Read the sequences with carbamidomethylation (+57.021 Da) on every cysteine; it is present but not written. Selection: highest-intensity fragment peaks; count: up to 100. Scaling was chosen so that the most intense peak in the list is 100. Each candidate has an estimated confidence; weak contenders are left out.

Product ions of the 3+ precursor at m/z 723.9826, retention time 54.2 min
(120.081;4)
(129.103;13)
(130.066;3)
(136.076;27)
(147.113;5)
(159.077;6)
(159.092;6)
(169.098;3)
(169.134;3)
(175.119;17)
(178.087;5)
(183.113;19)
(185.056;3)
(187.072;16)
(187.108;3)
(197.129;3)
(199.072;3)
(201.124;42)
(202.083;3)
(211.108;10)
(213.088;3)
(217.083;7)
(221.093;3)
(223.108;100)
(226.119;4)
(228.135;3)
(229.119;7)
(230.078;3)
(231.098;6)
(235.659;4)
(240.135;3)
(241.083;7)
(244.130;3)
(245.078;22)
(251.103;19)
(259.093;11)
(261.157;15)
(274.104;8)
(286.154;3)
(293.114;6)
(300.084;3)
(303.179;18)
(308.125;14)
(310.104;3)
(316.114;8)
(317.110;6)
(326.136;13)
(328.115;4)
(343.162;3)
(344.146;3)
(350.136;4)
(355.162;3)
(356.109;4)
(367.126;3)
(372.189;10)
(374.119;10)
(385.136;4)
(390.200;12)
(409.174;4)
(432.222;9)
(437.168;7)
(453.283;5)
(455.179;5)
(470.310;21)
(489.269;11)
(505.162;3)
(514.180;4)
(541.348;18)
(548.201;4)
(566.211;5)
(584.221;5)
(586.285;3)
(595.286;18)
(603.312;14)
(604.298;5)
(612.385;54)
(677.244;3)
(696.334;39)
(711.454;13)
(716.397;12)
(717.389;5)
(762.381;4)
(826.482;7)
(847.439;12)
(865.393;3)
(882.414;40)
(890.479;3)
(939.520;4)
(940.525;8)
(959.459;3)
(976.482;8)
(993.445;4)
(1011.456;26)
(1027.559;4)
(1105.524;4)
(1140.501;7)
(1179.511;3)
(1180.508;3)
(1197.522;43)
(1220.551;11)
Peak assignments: 136.08 (imm. Y); 175.12 (y1); 231.10 (a2); 235.66 (y4++); 240.14 (int(AAP)); 241.08 (b2-H2O); 259.09 (b2); 274.10 (int(Q[+0.9840]SG)); 317.11 (int(SND)); 328.12 (b3-H2O); 350.14 (int(GEY)); 385.14 (b4-H2O); 437.17 (int(SGEY)); 453.28 (y4-NH3); 470.31 (y4); 514.18 (b5-H2O); 541.35 (y5); 612.39 (y6); 677.24 (b6-H2O); 711.45 (y7); 826.48 (y8); 940.53 (y9); 1011.46 (y19-H2O++); 1027.56 (y10)
Putative IDs:
* EQ[+0.9840]SGEYECSASNDVAAPVVR picked at isotope +1 [0.80]
* EQ[+0.9840]SGEYECSASN[+0.9840]DVAAPVVR [0.10]
Protein match: Neurotrimin (Ntm, Q99PJ0); Protein's organism: Mus musculus; Observed mass: 2168.926 Da (M+1 peak)

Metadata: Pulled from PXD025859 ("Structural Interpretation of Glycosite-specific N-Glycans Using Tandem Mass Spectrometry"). Recorded for this sample: organism: Mus musculus; material: brain; treatment: sialidase. Protease for the digest: trypsin. Fragmentation: HCD; instrument: Orbitrap Fusion Lumos.